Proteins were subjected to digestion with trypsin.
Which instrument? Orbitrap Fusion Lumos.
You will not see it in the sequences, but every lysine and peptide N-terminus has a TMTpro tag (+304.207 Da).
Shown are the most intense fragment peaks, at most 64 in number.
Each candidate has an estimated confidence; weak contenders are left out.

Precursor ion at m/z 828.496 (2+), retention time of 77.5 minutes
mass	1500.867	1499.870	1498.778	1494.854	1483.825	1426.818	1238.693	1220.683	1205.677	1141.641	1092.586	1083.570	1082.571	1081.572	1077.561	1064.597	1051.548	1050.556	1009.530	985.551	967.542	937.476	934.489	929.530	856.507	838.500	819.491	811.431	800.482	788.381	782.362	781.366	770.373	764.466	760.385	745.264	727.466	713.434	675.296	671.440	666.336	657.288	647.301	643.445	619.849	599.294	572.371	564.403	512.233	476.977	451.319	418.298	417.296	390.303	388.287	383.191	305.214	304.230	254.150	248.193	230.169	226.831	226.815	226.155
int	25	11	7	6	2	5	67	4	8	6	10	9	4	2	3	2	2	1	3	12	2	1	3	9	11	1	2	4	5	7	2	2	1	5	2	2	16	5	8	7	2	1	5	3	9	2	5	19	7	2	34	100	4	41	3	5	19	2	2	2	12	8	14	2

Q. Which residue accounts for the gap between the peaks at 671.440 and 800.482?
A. With a residue mass of 129.043, glutamate (E) matches the gap of 129.042.

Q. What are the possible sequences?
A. LPGVEEYIK [0.99]

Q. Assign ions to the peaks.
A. 254.150: internal PGV; 305.214: cleaved tag; 383.191: internal PGVE; 390.303: a1; 418.298: b1; 451.319: y1; 512.233: internal PGVEE; 564.403: y2; 572.371: b3; 619.849: y8^2; 643.445: a4; 671.440: b4; 675.296: internal PGVEEY; 727.466: y3; 800.482: b5; 819.491: parent-H2O^2; 838.500: y4-H2O; 856.507: y4; 929.530: b6; 967.542: y5-H2O; 985.551: y5; 1064.597: a7; 1092.586: b7; 1141.641: y7; 1205.677: b8; 1220.683: y8-H2O; 1238.693: y8

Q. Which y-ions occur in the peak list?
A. y1, y2, y3, y4, y5, y7 and y8.

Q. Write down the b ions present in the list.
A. b1, b3, b4, b5, b6, b7 and b8.